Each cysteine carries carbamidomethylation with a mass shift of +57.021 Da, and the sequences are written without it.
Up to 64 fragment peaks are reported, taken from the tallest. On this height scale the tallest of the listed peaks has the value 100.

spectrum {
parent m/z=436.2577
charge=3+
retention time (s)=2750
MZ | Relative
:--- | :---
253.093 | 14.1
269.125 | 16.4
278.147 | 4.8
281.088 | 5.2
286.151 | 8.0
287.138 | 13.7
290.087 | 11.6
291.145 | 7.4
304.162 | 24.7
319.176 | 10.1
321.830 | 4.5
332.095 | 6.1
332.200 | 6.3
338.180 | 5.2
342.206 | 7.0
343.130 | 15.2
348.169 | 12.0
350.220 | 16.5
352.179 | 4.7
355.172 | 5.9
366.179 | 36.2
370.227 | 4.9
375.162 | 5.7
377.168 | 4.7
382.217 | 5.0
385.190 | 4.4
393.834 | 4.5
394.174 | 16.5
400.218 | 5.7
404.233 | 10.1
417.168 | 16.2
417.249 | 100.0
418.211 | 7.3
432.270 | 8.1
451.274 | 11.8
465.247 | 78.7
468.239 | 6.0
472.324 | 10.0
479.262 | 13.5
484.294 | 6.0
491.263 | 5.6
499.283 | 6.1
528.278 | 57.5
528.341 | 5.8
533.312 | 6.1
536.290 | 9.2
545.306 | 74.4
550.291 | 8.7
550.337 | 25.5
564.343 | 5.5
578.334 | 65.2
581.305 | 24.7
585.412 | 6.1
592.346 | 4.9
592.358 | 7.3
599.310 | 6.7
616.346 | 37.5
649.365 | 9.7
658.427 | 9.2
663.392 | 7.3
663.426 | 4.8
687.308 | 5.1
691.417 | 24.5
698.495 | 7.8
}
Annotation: y2 +ER = 304.162, y3 +L = 417.249, y4 +Q = 545.306, y5 +A = 616.346, b3 +VIH = 350.220, b4 +D = 465.247, b5 +L = 578.334, b6 +L = 691.417, y2-H2O = 286.151, y2-NH3 = 287.138, y3-NH3 = 400.218, y4-NH3 = 528.278, y5-NH3 = 599.310, a5 = 550.337, a6 = 663.426, internal HD = 253.093, internal DLL = 342.206, internal IHD = 366.179, internal IHDL = 479.262
Interpretation: VIHDLLAQLER 99%
Modifications: none | Chemical formula: C58H99N17O17 | Monoisotopic mass: 1305.7405 Da | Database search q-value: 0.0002 | Source protein: Predicted protein (F2D4K2) | Protein positions: 77-87 | Precursor neutral mass: 1305.751 Da | Order not fixed by the main ion series: V1-H3, E10-R11

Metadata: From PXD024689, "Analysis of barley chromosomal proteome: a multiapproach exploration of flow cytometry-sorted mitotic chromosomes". This sample is of Hordeum vulgare origin. Conditions of this sample: strain: Morex. Proteins were subjected to digestion with trypsin. Recorded on maXis.